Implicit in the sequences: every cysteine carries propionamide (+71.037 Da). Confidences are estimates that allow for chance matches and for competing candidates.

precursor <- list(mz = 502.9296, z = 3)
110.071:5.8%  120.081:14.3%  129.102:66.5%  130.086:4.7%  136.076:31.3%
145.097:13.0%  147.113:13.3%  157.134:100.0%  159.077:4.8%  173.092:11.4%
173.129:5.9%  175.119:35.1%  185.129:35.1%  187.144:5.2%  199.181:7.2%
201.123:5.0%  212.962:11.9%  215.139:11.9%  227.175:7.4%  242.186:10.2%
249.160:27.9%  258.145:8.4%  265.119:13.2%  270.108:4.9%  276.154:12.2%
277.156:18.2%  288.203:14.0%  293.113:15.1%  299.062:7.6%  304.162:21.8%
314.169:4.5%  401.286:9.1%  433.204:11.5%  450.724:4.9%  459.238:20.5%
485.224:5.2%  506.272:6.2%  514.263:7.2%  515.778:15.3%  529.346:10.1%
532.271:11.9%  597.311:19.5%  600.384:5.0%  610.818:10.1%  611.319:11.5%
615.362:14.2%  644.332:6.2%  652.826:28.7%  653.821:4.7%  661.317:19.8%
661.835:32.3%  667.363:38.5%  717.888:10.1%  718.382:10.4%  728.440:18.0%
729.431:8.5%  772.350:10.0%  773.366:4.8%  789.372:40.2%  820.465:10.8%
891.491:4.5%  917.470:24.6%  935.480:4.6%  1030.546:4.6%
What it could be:
1) ALEYLKQEVEER | 99%
Calculated mass: 1505.7726 Da
Error: -3.7 ppm
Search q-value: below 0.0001
Source protein: Spliceosome associated factor 3, U4/U6 recycling protein (SART3, A0ABI0NTJ2)
Taxon: Bos taurus
Neutral mass: 1505.767 Da
Peak assignments:
110.071:5.8%(unassigned)  120.081:14.3%(unassigned)  129.102:66.5%(unassigned)  130.086:4.7%(unassigned)  136.076:31.3%(imm Y)
145.097:13.0%(unassigned)  147.113:13.3%(unassigned)  157.134:100.0%(a2)  159.077:4.8%(unassigned)  173.092:11.4%(unassigned)
173.129:5.9%(unassigned)  175.119:35.1%(y1)  185.129:35.1%(b2)  187.144:5.2%(unassigned)  199.181:7.2%(unassigned)
201.123:5.0%(unassigned)  212.962:11.9%(unassigned)  215.139:11.9%(unassigned)  227.175:7.4%(unassigned)  242.186:10.2%(internal LK)
249.160:27.9%(internal YL-CO)  258.145:8.4%(unassigned)  265.119:13.2%(internal EY-CO)  270.108:4.9%(unassigned)  276.154:12.2%(unassigned)
277.156:18.2%(internal YL)  288.203:14.0%(unassigned)  293.113:15.1%(internal EY)  299.062:7.6%(unassigned)  304.162:21.8%(y2)
314.169:4.5%(b3)  401.286:9.1%(unassigned)  433.204:11.5%(y3)  450.724:4.9%(y7-NH3++)  459.238:20.5%(y7++)
485.224:5.2%(unassigned)  506.272:6.2%(unassigned)  514.263:7.2%(y4-H2O)  515.778:15.3%(y8++)  529.346:10.1%(unassigned)
532.271:11.9%(y4)  597.311:19.5%(y9++)  600.384:5.0%(unassigned)  610.818:10.1%(unassigned)  611.319:11.5%(unassigned)
615.362:14.2%(unassigned)  644.332:6.2%(unassigned)  652.826:28.7%(y10-H2O++)  653.821:4.7%(unassigned)  661.317:19.8%(y5)
661.835:32.3%(y10++)  667.363:38.5%(unassigned)  717.888:10.1%(unassigned)  718.382:10.4%(y11++)  728.440:18.0%(unassigned)
729.431:8.5%(unassigned)  772.350:10.0%(y6-NH3)  773.366:4.8%(unassigned)  789.372:40.2%(y6)  820.465:10.8%(unassigned)
891.491:4.5%(unassigned)  917.470:24.6%(y7)  935.480:4.6%(unassigned)  1030.546:4.6%(y8)
Probably mixed in: ATIERDGYAQILR (3+), giving 173.092 = b2; 288.203 = y2; 401.286 = y3; 529.346 = y4; 600.384 = y5; 820.465 = y7

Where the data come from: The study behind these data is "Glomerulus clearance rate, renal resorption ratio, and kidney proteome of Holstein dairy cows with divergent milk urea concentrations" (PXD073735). Species of origin: Bos taurus. The sample: strain: German Holstein; material: kidney cortex and medulla; medium: total mixed ration, 15% crude protein. Proteins were digested with trypsin. Analysis was carried out on Q Exactive HF.